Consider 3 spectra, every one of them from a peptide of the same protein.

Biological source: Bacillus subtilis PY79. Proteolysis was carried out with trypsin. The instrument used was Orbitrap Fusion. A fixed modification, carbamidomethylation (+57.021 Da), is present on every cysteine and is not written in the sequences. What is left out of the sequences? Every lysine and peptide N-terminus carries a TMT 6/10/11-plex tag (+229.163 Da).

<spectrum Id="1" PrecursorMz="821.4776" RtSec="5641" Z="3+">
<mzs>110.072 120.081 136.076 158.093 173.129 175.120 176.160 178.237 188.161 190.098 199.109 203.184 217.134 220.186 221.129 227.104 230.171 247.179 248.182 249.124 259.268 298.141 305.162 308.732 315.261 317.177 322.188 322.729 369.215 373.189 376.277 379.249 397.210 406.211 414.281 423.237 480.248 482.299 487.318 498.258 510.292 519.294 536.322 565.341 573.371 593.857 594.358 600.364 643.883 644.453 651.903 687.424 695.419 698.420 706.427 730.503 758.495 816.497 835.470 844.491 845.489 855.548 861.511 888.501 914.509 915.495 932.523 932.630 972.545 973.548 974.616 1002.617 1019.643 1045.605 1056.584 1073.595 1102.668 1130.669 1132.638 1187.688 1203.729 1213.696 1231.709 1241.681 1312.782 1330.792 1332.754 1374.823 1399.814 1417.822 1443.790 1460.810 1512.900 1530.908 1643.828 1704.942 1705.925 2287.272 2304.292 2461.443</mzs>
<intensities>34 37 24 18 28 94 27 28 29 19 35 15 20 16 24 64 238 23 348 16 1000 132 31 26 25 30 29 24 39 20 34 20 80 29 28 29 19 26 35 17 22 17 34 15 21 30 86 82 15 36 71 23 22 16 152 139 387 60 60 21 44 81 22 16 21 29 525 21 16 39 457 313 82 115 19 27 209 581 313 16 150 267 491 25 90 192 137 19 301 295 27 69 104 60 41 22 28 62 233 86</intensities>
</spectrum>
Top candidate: GKNPFQTVSLPEAVLTFR
Reliability: 0.99
Assignments: 120.081 = imm F | 158.093 = y1-NH3 | 175.120 = y1 | 199.109 = PE-CO internal | 221.129 = TF-CO internal | 227.104 = PE internal | 230.171 = tag ion | 249.124 = TF internal | 298.141 = PEA internal | 305.162 = y2-NH3 | 322.188 = y2 | 322.729 = b2++ | 373.189 = PFQ internal | 397.210 = PEAV internal | 406.211 = y3-NH3 | 423.237 = y3 | 510.292 = PEAVL internal | 519.294 = y4-NH3 | 536.322 = y4 | 644.453 = b2 | 706.427 = y6 | 730.503 = a3 | 758.495 = b3 | 835.470 = y7 | 855.548 = b4 | 915.495 = y8-NH3 | 932.523 = y8 | 974.616 = a5 | 1002.617 = b5 | 1045.605 = y9 | 1130.669 = b6 | 1132.638 = y10 | 1231.709 = parent++ | 1312.782 = b8-H2O | 1330.792 = b8 | 1332.754 = y12 | 1399.814 = b9-H2O | 1417.822 = b9 | 1443.790 = y13-NH3 | 1460.810 = y13 | 1512.900 = b10-H2O | 1530.908 = b10 | 1704.942 = y15

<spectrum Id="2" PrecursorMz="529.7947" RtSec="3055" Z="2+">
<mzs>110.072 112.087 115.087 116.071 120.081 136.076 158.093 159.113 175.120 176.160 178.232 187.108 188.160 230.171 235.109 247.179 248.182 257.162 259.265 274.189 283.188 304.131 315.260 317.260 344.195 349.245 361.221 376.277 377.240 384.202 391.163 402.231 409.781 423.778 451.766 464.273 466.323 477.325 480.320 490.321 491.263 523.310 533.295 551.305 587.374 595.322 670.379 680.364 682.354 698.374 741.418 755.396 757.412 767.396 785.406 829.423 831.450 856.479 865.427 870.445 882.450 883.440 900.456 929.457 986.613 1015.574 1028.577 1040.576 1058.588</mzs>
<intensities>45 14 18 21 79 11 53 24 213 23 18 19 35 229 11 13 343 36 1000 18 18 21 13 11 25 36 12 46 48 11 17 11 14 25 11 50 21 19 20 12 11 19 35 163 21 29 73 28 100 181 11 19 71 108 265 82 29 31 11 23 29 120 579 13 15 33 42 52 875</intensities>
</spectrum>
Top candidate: FSSFSVR
Reliability: 0.99
Assignments: 112.087 = imm R-NH3 | 120.081 = imm F | 158.093 = y1-NH3 | 175.120 = y1 | 230.171 = tag ion | 257.162 = y2-NH3 | 274.189 = y2 | 344.195 = y3-NH3 | 349.245 = a1 | 361.221 = y3 | 377.240 = b1 | 464.273 = b2 | 491.263 = y4-NH3 | 523.310 = a3 | 533.295 = b3-H2O | 551.305 = b3 | 595.322 = y5 | 670.379 = a4 | 680.364 = b4-H2O | 682.354 = y6 | 698.374 = b4 | 757.412 = a5 | 767.396 = b5-H2O | 785.406 = b5 | 1058.588 = parent

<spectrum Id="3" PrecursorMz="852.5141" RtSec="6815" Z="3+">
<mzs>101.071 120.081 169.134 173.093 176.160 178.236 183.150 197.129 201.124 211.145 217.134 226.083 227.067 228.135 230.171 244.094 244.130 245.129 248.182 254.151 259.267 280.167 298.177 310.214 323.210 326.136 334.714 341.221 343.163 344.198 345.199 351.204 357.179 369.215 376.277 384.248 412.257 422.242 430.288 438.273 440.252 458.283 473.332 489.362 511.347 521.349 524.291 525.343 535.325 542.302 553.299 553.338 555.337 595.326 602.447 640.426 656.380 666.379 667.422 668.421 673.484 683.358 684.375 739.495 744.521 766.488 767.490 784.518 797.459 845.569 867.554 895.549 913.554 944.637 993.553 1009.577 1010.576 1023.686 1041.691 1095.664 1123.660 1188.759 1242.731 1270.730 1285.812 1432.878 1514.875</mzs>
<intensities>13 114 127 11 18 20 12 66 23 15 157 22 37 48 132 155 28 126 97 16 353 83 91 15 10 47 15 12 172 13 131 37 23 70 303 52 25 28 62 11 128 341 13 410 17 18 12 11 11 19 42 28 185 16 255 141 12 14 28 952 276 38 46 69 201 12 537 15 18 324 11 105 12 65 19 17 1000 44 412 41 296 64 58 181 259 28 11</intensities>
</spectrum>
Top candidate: DLPIVQDLFPFPVTAAILK
Reliability: 0.99
Assignments: 101.071 = imm Q | 120.081 = imm F | 169.134 = PV-CO internal | 173.093 = TA internal | 183.150 = LP-CO internal | 197.129 = PV internal | 201.124 = VT internal | 211.145 = LP internal | 217.134 = FP-CO internal | 228.135 = VQ internal | 230.171 = tag ion | 244.094 = QD internal | 244.130 = TAA internal | 245.129 = FP internal | 280.167 = PVT-H2O internal | 298.177 = PVT internal | 310.214 = PIV internal | 341.221 = IVQ internal | 343.163 = VQD internal | 344.198 = FPV internal | 345.199 = b1 | 357.179 = QDL internal | 369.215 = PVTA internal | 376.277 = y1 | 430.288 = a2 | 438.273 = PIVQ internal | 440.252 = PVTAA internal | 458.283 = b2 | 489.362 = y2 | 521.349 = y8++ | 542.302 = PFPVT internal | 553.299 = PIVQD internal | 553.338 = PVTAAI internal | 555.337 = b3 | 602.447 = y3 | 640.426 = a4 | 668.421 = b4 | 673.484 = y4 | 739.495 = a5 | 744.521 = y5 | 767.490 = b5 | 845.569 = y6 | 867.554 = a6 | 895.549 = b6 | 944.637 = y7 | 993.553 = b7-NH3 | 1010.576 = b7 | 1023.686 = y8-H2O | 1041.691 = y8 | 1095.664 = a8 | 1123.660 = b8 | 1188.759 = y9 | 1242.731 = a9 | 1270.730 = b9 | 1285.812 = y10 | 1432.878 = y11

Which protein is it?
3'-5' exonuclease DinG (dinG, P54394).

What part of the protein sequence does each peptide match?
FSSFSVR (214-220), DLPIVQDLFPFPVTAAILK (326-344), GKNPFQTVSLPEAVLTFR (856-873).

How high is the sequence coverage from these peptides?
Coverage 5% (44/931 residues).